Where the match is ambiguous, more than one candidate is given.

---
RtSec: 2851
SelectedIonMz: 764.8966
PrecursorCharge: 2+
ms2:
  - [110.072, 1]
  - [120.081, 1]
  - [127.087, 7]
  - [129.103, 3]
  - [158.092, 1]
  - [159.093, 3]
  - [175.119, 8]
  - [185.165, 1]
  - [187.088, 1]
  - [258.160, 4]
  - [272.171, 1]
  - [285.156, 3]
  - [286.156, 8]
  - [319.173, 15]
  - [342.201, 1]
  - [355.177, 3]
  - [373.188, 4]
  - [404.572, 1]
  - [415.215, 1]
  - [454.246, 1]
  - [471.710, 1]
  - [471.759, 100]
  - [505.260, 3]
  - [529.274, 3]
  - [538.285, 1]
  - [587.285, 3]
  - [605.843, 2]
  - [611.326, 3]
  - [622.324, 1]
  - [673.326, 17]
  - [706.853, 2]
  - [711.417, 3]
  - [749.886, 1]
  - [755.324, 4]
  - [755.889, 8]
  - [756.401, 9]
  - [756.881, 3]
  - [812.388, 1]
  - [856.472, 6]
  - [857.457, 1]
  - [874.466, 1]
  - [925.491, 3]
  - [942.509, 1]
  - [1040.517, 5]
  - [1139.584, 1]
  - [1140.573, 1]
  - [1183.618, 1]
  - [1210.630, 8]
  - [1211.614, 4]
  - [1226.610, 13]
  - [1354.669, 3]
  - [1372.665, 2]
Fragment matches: 175.119 y1 | 319.173 y3 | 673.326 y7 | 415.215 y8^2 | 942.509 y9 | 471.759 y9^2 | 529.274 y10^2 | 622.324 y12^2 | 286.156 b2 | 373.188 b3 | 587.285 b5 | 856.472 b7 | 1210.630 b11 | 1354.669 b13 | 158.092 y1-17 | 925.491 y9-17 | 1040.517 y10-17 | 1139.584 y11-17 | 1226.610 y12-17 | 706.853 y13-17^2 | 355.177 b3-18 | 454.246 b4-18 | 258.160 a2 | 755.889 prec-18^2 | 159.093 Imm-W
Suggested sequence: VWSVDLRPAGESGR
Reliability: 0.99
Elemental formula: C66H105N21O21
Precursor error: -0.5 ppm
Backbone bonds with an ion: 8 of 13
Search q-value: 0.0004
Species: Paracoccus denitrificans
Precursor neutral mass: 1527.779 Da
Stretches of unproven order: V1-W2, P8-E11, S12-G13

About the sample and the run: Sampled organism(s): Paracoccus denitrificans SD1. Conditions of this sample: material: cells. Proteins were digested with trypsin. Acquisition: HCD on Orbitrap Exploris 480.